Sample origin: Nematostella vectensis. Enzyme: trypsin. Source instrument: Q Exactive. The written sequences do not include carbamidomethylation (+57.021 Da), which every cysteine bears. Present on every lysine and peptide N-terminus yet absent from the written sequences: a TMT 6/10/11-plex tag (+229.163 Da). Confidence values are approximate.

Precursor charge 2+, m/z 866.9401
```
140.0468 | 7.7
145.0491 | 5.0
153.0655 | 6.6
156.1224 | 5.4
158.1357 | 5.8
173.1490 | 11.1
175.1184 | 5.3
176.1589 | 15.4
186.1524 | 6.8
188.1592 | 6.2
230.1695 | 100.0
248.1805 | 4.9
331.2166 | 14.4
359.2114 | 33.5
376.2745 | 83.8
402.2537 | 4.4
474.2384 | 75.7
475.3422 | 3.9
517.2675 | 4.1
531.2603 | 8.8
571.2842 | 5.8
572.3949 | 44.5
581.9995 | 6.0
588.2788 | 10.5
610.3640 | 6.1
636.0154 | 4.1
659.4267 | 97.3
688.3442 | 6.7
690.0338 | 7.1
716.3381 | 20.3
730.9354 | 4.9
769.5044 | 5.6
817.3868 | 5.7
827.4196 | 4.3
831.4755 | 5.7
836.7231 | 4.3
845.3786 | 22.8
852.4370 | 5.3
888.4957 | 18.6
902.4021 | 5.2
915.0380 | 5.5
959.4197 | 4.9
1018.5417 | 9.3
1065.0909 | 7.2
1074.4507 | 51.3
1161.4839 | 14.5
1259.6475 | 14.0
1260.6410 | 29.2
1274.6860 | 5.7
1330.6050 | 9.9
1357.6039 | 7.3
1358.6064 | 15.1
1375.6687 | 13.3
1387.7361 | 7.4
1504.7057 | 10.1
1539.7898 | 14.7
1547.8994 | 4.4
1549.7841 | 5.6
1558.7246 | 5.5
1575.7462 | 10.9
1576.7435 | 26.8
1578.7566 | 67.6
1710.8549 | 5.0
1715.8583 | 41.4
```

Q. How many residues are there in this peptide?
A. Residue count: 13.

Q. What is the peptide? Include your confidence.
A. EDGGQEGGDSPVK
P(correct): 0.99

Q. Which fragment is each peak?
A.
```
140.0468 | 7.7 ?
145.0491 | 5.0 ?
153.0655 | 6.6 ?
156.1224 | 5.4 ?
158.1357 | 5.8 ?
173.1490 | 11.1 ?
175.1184 | 5.3 ?
176.1589 | 15.4 ?
186.1524 | 6.8 ?
188.1592 | 6.2 ?
230.1695 | 100.0 cleaved tag
248.1805 | 4.9 ?
331.2166 | 14.4 a1
359.2114 | 33.5 b1
376.2745 | 83.8 y1
402.2537 | 4.4 ?
474.2384 | 75.7 b2
475.3422 | 3.9 y2
517.2675 | 4.1 ?
531.2603 | 8.8 b3
571.2842 | 5.8 ?
572.3949 | 44.5 y3
581.9995 | 6.0 ?
588.2788 | 10.5 b4
610.3640 | 6.1 ?
636.0154 | 4.1 ?
659.4267 | 97.3 y4
688.3442 | 6.7 a5
690.0338 | 7.1 ?
716.3381 | 20.3 b5
730.9354 | 4.9 ?
769.5044 | 5.6 ?
817.3868 | 5.7 a6
827.4196 | 4.3 ?
831.4755 | 5.7 y6
836.7231 | 4.3 ?
845.3786 | 22.8 b6
852.4370 | 5.3 ?
888.4957 | 18.6 y7
902.4021 | 5.2 b7
915.0380 | 5.5 ?
959.4197 | 4.9 b8
1018.5417 | 9.3 ?
1065.0909 | 7.2 ?
1074.4507 | 51.3 b9
1161.4839 | 14.5 b10
1259.6475 | 14.0 y11
1260.6410 | 29.2 ?
1274.6860 | 5.7 ?
1330.6050 | 9.9 ?
1357.6039 | 7.3 b12
1358.6064 | 15.1 ?
1375.6687 | 13.3 ?
1387.7361 | 7.4 ?
1504.7057 | 10.1 ?
1539.7898 | 14.7 ?
1547.8994 | 4.4 ?
1549.7841 | 5.6 ?
1558.7246 | 5.5 ?
1575.7462 | 10.9 ?
1576.7435 | 26.8 ?
1578.7566 | 67.6 ?
1710.8549 | 5.0 ?
1715.8583 | 41.4 ?
```

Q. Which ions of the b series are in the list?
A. b1, b2, b3, b4, b5, b6, b7, b8, b9, b10 and b12.